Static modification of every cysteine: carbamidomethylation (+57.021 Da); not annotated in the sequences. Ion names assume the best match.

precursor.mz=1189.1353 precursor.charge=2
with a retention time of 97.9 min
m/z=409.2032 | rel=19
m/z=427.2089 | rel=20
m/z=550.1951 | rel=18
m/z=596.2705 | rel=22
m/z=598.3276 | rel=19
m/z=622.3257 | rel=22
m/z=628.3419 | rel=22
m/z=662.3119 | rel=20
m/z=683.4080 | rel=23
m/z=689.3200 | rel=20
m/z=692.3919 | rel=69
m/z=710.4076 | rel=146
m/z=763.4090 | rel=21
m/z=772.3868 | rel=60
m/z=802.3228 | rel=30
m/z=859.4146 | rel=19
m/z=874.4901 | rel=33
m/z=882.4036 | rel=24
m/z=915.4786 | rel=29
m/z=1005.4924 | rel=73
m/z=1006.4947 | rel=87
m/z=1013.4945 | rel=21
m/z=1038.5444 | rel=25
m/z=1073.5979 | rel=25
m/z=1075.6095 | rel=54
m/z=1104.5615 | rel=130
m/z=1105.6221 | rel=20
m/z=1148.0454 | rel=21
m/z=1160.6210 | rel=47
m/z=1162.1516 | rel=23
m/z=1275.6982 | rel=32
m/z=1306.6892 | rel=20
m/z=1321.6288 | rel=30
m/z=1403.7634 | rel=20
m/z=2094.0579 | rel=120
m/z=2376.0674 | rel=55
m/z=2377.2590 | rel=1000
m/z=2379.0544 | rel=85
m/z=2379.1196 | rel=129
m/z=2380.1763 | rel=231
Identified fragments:
m/z 662.3119: y6
m/z 1005.4924: y9
m/z 1104.5615: y10
m/z 1403.7634: y13
m/z 2094.0579: y19
m/z 710.4076: b7
m/z 1073.5979: b10
m/z 1160.6210: b11
m/z 1038.5444: y19-H2O++
m/z 692.3919: b7-H2O
m/z 2377.2590: precursor
m/z 1006.4947: y9 isotope
Top candidate: GLLPDTLYTVSLVPVFAETEGR
Confidence: probable
Chemical formula: C109H173N25O34
Calculated monoisotopic mass: 2376.2577 Da
Bond coverage: 8 of 21
Observed mass: 2376.256 Da
Order not shown by the fragments: G1-L3, P4-L7, Y8-T9, P14-F16, A17-R22

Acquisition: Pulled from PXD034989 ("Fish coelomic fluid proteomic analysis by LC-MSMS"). Digestion of the proteins employed trypsin. Instrument: timsTOF Pro.